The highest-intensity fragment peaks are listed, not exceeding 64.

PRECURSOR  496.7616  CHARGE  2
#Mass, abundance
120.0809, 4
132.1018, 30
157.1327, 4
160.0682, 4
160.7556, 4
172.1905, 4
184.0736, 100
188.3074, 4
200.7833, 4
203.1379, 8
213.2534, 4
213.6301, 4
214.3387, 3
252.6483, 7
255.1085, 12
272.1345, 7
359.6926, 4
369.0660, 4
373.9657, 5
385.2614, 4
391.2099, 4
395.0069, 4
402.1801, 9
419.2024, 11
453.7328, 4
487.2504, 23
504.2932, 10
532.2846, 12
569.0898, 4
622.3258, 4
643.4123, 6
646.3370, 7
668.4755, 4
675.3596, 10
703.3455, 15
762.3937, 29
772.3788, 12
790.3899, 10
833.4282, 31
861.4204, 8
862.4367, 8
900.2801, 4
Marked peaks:
  132.1018 y(1) +L
  203.1379 y(2) +A
  272.1345 b(2) +DR
  419.2024 b(3) +F
  532.2846 b(4) +I
  646.3370 b(5) +N
  703.3455 b(6) +G
  790.3899 b(7) +S
  861.4204 b(8) +A
  255.1085 b(2)-NH3
  402.1801 b(3)-NH3
  772.3788 b(7)-H2O
  391.2099 a(3)
  504.2932 a(4)
  675.3596 a(6)
  833.4282 a(8)
  120.0809 Imm-F
Rank 1: DRFINGSAL
Assignment confidence: 0.99
PTMs: none
Intensity explained: 45%
Bond coverage: 7 of 8
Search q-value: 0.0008
From protein: Ubiquitin carboxyl-terminal hydrolase 9X (USP9X, Q93008)
Neutral mass: 991.509 Da

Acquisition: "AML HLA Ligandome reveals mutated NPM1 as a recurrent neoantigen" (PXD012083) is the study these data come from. The sample analysed here came from Homo sapiens. Conditions of this sample: material: peripheral blood mononuclear cells; clinical group: acute myeloid leukemia; extract: HLA-bound peptides (immunoprecipitation). No protease was added before measurement. Fragment ions were generated by HCD.